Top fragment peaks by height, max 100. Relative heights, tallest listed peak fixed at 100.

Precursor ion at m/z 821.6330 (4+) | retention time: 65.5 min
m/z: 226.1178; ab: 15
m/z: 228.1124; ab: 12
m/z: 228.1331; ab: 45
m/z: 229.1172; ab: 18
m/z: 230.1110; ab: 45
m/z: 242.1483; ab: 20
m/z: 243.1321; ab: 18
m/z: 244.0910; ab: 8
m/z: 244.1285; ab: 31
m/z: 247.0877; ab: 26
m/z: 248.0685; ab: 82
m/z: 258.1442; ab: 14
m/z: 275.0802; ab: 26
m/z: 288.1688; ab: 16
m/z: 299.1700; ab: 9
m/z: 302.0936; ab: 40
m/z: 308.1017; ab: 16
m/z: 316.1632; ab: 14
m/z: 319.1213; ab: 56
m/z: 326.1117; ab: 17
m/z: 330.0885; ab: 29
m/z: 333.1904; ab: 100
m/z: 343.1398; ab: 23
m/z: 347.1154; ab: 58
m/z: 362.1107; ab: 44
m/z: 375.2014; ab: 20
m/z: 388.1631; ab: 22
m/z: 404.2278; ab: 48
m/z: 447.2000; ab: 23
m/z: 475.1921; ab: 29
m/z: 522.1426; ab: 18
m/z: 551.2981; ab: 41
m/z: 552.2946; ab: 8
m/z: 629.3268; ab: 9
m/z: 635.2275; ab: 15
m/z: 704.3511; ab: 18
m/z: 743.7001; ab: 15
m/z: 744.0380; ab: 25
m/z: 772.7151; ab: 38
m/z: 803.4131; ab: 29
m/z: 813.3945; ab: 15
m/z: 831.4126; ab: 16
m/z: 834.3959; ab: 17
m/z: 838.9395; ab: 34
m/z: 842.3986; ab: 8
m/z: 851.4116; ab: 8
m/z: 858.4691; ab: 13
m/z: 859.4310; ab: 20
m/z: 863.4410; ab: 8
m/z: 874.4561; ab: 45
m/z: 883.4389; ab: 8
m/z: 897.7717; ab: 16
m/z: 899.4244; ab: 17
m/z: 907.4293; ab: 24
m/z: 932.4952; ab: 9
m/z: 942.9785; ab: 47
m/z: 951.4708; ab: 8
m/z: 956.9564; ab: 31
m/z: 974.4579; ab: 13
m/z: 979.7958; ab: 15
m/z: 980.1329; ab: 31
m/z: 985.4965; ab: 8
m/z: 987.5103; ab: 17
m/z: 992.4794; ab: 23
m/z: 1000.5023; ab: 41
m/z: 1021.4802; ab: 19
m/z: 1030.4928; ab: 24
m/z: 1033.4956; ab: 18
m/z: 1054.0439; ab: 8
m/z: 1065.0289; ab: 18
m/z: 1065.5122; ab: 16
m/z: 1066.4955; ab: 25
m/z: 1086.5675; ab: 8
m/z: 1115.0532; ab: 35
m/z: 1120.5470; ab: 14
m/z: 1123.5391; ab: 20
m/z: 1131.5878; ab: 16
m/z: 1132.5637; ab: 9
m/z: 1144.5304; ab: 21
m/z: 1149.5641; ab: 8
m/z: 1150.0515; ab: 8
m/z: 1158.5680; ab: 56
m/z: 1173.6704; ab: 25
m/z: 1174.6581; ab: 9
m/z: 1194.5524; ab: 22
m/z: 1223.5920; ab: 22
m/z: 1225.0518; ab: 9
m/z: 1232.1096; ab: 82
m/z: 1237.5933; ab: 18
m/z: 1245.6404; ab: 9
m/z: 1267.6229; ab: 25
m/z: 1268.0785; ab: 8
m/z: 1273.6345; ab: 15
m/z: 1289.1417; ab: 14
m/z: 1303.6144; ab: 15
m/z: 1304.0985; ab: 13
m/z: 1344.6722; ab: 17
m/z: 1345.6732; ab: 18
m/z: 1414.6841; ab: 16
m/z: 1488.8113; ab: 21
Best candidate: WC(+57.02)SC(+57.02)NIFSTQDHAAAAIARDESAAVFAWK [0.99]
Mods: carbamidomethylation on C2 and carbamidomethylation on C4
Chemical formula: C144H211N41O44S2
Monoisotopic mass: 3282.4975 Da
Intensity explained: 48%
Cleavages seen: 15 of 28
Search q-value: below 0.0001
Protein: Adenosylhomocysteinase (PHATRDRAFT_18319, B7FT14)
Taxon: Phaeodactylum tricornutum
Residues whose order the peaks leave open: W1-C2, S3-C4, T9-Q10, A15-R19, D20-V25, W28-K29
Peak assignments:
* 230.1110 = internal SAA
* 242.1483 = internal AAV
* 316.1632 = y2-NH3
* 319.1213 = a2
* 333.1904 = y2
* 347.1154 = b2
* 362.1107 = internal SC(+57.02)N
* 375.2014 = internal NIF
* 388.1631 = internal C(+57.02)NI
* 404.2278 = y3
* 475.1921 = internal SC(+57.02)NI
* 522.1426 = internal C(+57.02)SC(+57.02)N
* 551.2981 = y4
* 743.7001 = y21(3+)
* 744.0380 = y21(3+) isotope
* 772.7151 = y22(3+)
* 803.4131 = y15(2+)
* 838.9395 = y16(2+)
* 859.4310 = y24(3+)
* 874.4561 = y17(2+)
* 942.9785 = y18(2+)
* 979.7958 = y27(3+)
* 980.1329 = y27(3+) isotope
* 1000.5023 = y19(2+)
* 1115.0532 = y21(2+)
* 1123.5391 = y10
* 1149.5641 = y22-H2O(2+)
* 1150.0515 = y22-NH3(2+)
* 1158.5680 = y22(2+)
* 1223.5920 = y23-NH3(2+)
* 1232.1096 = y23(2+)
* 1345.6732 = y25(2+)

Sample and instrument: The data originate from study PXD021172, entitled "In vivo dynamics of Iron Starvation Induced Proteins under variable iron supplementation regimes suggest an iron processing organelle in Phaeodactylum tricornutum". Sample species: Phaeodactylum tricornutum. Recorded for this sample: material: cells. Protease: trypsin. The experiment used Q Exactive Plus as its mass spectrometer.